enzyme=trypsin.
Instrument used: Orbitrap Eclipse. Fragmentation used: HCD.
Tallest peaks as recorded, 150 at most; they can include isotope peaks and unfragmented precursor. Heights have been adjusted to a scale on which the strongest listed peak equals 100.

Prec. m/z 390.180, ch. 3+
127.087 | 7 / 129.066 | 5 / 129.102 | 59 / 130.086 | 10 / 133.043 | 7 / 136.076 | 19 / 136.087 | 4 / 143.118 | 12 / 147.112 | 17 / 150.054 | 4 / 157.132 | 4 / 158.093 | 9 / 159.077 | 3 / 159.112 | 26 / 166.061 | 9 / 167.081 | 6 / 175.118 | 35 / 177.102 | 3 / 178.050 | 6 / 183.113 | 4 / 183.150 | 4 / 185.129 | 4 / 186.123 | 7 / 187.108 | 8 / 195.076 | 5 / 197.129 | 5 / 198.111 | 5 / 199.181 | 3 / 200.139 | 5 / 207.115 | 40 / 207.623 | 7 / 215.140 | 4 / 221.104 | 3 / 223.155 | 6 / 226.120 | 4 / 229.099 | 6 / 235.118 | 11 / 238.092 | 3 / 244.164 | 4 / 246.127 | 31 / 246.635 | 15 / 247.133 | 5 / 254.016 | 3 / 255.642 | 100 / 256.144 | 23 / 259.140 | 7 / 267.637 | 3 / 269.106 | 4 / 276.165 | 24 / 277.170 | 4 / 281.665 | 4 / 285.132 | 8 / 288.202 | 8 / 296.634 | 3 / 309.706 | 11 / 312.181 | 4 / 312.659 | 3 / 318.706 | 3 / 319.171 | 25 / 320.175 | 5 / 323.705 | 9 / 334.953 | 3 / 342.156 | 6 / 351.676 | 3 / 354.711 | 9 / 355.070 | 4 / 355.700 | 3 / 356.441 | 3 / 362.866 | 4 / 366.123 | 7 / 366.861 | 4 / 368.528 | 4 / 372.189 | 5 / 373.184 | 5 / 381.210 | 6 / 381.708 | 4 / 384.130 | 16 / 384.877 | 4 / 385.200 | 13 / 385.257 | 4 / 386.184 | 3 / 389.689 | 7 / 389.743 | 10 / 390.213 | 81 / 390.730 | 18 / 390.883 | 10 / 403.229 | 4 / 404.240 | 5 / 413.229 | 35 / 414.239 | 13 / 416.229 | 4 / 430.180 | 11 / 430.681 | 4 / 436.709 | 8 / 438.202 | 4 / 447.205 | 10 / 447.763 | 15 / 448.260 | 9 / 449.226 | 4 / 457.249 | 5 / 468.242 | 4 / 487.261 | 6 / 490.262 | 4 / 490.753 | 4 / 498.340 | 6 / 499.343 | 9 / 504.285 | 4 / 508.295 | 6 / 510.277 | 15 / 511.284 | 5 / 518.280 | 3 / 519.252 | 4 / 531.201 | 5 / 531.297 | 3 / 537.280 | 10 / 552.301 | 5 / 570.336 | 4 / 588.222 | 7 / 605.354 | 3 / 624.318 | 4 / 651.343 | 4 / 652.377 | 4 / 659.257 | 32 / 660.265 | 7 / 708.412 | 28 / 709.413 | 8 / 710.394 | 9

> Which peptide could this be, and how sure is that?
* AGFHMDPHTR (0.99)

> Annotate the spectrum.
b_2 = 129.066, y_1-NH3 = 158.093, y_1 = 175.118, y_3-H2O^2 = 198.111, y_3^2 = 207.115, y_4-H2O^2 = 246.635, y_4^2 = 255.642, y_4^2 isotope = 256.144, y_2-NH3 = 259.140, y_2 = 276.165, y_2 isotope = 277.170, GFH internal = 342.156, HMD internal = 384.130, y_3 = 413.229, y_7-H2O^2 = 438.202, y_7^2 = 447.205, y_4 = 510.277, y_4 isotope = 511.284, FHMD internal = 531.201, b_6 = 659.257, b_6 isotope = 660.265

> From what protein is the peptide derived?
Low-density lipoprotein receptor (LDLR, P35950), residues 382 to 391 (not unique: other genes encoding it, 2).

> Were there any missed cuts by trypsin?
Count: 0.

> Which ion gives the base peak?
The peak at m/z 255.642 comes from y_4^2, that is, the last 4 residues (PHTR), charge 2+.